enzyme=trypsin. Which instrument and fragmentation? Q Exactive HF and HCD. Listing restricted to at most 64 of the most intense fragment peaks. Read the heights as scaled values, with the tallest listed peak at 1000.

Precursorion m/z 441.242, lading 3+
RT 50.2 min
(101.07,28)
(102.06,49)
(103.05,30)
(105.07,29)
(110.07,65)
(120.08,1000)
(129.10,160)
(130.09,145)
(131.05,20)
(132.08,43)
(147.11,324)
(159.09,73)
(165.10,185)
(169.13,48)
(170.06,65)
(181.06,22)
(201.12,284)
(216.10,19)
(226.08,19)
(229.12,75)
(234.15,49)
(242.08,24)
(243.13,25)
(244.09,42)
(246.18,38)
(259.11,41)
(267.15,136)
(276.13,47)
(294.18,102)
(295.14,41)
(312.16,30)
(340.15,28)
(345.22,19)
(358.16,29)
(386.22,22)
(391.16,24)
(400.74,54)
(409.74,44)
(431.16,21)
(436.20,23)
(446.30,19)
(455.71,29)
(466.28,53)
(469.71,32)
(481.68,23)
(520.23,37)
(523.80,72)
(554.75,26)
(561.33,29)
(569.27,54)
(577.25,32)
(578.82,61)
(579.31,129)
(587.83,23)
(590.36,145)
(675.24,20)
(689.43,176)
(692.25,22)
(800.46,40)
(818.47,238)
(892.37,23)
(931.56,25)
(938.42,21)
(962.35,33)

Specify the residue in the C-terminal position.
That is lysine (K).

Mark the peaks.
[(147.11, "y(1) +K"), (234.15, "y(2) +S"), (590.36, "y(5) +SRI"), (689.43, "y(6) +V"), (345.22, "y(6)^2"), (818.47, "y(7) +E"), (409.74, "y(7)^2"), (931.56, "y(8) +I"), (466.28, "y(8)^2"), (523.80, "y(9)^2 +D"), (587.83, "y(10)^2 +Q"), (276.13, "b(2) +FQ"), (391.16, "b(3) +D"), (129.10, "y(1)-18"), (130.09, "y(1)-17"), (800.46, "y(7)-18"), (400.74, "y(7)-18^2"), (578.82, "y(10)-18^2"), (579.31, "y(10)-17^2"), (259.11, "b(2)-17"), (201.12, "int IS"), (216.10, "int QD-28"), (229.12, "int DI"), (243.13, "int IE"), (244.09, "int QD"), (340.15, "int DIE-18"), (358.16, "int DIE"), (101.07, "Q immonium"), (102.06, "E immonium"), (120.08, "F immonium")]

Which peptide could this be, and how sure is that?
#1 FQDIEVSRISK (0.99)